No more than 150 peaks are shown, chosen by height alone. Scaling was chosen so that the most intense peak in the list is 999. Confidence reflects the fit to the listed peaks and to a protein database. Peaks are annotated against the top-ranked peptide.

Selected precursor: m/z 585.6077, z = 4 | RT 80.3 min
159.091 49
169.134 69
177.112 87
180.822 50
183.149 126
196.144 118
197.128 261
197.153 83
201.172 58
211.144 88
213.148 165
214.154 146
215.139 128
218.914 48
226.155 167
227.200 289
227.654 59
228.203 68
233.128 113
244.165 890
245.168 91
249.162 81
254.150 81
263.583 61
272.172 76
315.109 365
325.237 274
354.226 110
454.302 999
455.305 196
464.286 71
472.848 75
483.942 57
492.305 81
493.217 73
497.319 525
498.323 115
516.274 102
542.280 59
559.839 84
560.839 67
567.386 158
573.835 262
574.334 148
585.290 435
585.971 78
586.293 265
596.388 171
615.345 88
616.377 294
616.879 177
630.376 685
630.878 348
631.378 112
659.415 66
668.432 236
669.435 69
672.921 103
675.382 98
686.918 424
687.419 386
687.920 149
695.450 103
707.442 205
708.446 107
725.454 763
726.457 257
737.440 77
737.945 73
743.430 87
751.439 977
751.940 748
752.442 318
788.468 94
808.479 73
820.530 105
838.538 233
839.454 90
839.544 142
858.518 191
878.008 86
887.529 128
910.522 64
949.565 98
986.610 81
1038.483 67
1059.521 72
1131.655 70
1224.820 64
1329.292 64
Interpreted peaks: 244.165 -> y2 +PK; 454.302 -> y4 +PL; 227.654 -> y4^2; 567.386 -> y5 +I; 668.432 -> y6 +T; 725.454 -> y7 +G; 838.538 -> y8 +I; 516.274 -> b5; 615.345 -> b6 +V; 492.305 -> b9^2 +VLR; 573.835 -> b10^2 +Y; 630.376 -> b11^2 +L; 686.918 -> b12^2 +I; 751.439 -> b13^2 +E; 226.155 -> y2-18; 707.442 -> y7-18; 354.226 -> y7-18^2; 820.530 -> y8-18; 949.565 -> y9-18; 878.008 -> b16-18^2; 183.149 -> internal-IP-28; 197.128 -> internal-TI-18; 211.144 -> internal-IP; 215.139 -> internal-TI; 245.168 -> y2 isotope; 455.305 -> y4 isotope; 574.334 -> b10^2 isotope; 630.878 -> b11^2 isotope; 631.378 -> b11^2 2nd isotope; 669.435 -> y6 isotope; 687.419 -> b12^2 isotope; 687.920 -> b12^2 2nd isotope; 708.446 -> y7-18 isotope; 726.457 -> y7 isotope; 751.940 -> b13^2 isotope; 752.442 -> b13^2 2nd isotope; 839.544 -> y8 isotope
Assignment: KSTAQVVLRYLIEIGTIPLPK
Estimated probability: 99%
PTMs: none; Elemental formula: C109H187N27O29; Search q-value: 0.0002; Order taken from the database: K1-Q5, V7-R9, P18-L19, P20-K21

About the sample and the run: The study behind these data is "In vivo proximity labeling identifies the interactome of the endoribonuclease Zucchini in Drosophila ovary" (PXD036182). Taxonomy: Drosophila melanogaster. Sample conditions: material: ovary; extract: streptavidin-enriched biotinylated peptides. Proteins were proteolysed with trypsin. MS2 spectra: HCD, acquired on Orbitrap Eclipse.